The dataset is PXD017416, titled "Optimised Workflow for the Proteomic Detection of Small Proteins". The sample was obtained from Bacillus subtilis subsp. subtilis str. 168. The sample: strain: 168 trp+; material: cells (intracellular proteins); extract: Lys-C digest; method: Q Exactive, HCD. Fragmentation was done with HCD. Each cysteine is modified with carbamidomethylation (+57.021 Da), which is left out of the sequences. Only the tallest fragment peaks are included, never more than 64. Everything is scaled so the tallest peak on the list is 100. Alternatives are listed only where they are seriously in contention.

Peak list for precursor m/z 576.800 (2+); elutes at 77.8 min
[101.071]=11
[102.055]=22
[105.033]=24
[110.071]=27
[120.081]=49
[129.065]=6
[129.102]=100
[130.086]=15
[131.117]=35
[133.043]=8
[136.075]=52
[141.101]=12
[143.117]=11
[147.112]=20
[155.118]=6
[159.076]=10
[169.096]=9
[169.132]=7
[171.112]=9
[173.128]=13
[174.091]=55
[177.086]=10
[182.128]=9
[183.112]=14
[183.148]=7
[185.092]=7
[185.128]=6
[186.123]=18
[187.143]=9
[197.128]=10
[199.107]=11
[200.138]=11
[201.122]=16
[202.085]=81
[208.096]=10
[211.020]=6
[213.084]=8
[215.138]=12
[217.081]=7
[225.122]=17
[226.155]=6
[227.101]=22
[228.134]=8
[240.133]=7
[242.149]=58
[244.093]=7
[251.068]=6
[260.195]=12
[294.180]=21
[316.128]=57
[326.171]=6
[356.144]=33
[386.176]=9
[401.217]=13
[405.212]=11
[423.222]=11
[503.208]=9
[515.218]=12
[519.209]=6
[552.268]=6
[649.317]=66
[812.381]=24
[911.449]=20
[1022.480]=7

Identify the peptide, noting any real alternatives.
LQVYPEEFK
Assignment confidence: 99%
Next best: none found

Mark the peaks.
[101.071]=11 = immonium Q
[102.055]=22 = immonium E
[105.033]=24 = ?
[110.071]=27 = ?
[120.081]=49 = immonium F
[129.065]=6 = ?
[129.102]=100 = y1-H2O
[130.086]=15 = y1-NH3
[131.117]=35 = ?
[133.043]=8 = ?
[136.075]=52 = immonium Y
[141.101]=12 = ?
[143.117]=11 = ?
[147.112]=20 = y1
[155.118]=6 = ?
[159.076]=10 = ?
[169.096]=9 = ?
[169.132]=7 = ?
[171.112]=9 = ?
[173.128]=13 = ?
[174.091]=55 = ?
[177.086]=10 = ?
[182.128]=9 = ?
[183.112]=14 = ?
[183.148]=7 = ?
[185.092]=7 = ?
[185.128]=6 = ?
[186.123]=18 = ?
[187.143]=9 = ?
[197.128]=10 = ?
[199.107]=11 = ?
[200.138]=11 = ?
[201.122]=16 = ?
[202.085]=81 = ?
[208.096]=10 = ?
[211.020]=6 = ?
[213.084]=8 = ?
[215.138]=12 = ?
[217.081]=7 = ?
[225.122]=17 = b2-NH3
[226.155]=6 = ?
[227.101]=22 = ?
[228.134]=8 = ?
[240.133]=7 = ?
[242.149]=58 = b2
[244.093]=7 = ?
[251.068]=6 = ?
[260.195]=12 = ?
[294.180]=21 = y2
[316.128]=57 = ?
[326.171]=6 = ?
[356.144]=33 = PEE internal
[386.176]=9 = ?
[401.217]=13 = ?
[405.212]=11 = y3-H2O
[423.222]=11 = y3
[503.208]=9 = ?
[515.218]=12 = ?
[519.209]=6 = YPEE internal
[552.268]=6 = y4
[649.317]=66 = y5
[812.381]=24 = y6
[911.449]=20 = y7
[1022.480]=7 = y8-NH3

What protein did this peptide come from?
Uncharacterized lipoprotein YcdA (ycdA, O34538), residues 304 to 312.

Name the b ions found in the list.
b2.

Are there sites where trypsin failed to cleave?
None were missed.

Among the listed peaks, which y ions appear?
y1, y2, y3, y4, y5, y6 and y7.